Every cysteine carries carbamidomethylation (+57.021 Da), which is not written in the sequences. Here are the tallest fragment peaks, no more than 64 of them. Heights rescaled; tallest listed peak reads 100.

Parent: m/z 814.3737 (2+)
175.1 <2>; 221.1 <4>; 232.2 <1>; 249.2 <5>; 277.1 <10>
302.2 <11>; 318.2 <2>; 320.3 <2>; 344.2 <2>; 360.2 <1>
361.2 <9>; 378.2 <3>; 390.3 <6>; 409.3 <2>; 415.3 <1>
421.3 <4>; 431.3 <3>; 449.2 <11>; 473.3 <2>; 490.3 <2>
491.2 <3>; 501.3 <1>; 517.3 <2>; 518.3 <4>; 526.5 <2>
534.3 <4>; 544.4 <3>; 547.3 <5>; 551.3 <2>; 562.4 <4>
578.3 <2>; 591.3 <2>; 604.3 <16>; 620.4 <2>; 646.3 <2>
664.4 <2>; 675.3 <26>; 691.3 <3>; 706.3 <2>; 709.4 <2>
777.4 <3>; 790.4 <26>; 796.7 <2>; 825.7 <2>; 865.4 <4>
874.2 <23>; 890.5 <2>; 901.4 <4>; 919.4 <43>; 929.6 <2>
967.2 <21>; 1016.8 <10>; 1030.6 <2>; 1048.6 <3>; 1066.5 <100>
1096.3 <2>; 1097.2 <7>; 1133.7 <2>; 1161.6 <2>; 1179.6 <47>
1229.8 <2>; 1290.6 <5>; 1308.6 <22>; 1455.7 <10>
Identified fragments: y1 at 175.1 | y2 at 361.2 | y3 at 490.3 | y4 at 547.3 | y5 at 604.3 | y6 at 675.3 | y7 at 790.4 | y8 at 919.4 | y9 at 1066.5 | y10 at 1179.6 | y11 at 1308.6 | y12 at 1455.7 | b4 at 449.2 | b5 at 562.4 | b6 at 709.4 | y3-NH3 at 473.3 | y8-H2O at 901.4 | y11-H2O at 1290.6 | b3-H2O at 302.2 | b4-H2O at 431.3 | b5-H2O at 544.4 | b6-H2O at 691.3 | a4 at 421.3 | a5 at 534.3
Putative peptide: ATFELFEDAGGEWR (high, 99%)
Mods: none | Molecular formula: C74H102N18O24 | Theoretical neutral mass: 1626.7314 Da | Error: +0.9 ppm | Intensity explained: 71% | Neutral mass: 1626.733 Da | Order not shown by the fragments: A1-T2

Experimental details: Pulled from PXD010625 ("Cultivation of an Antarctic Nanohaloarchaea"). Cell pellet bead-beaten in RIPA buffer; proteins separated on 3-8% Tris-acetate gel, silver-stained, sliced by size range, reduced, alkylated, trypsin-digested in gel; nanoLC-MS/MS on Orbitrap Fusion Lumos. For digestion, trypsin was used. For these measurements the instrument was Orbitrap Fusion Lumos. Expect fragment mass errors of up to 0.5 m/z.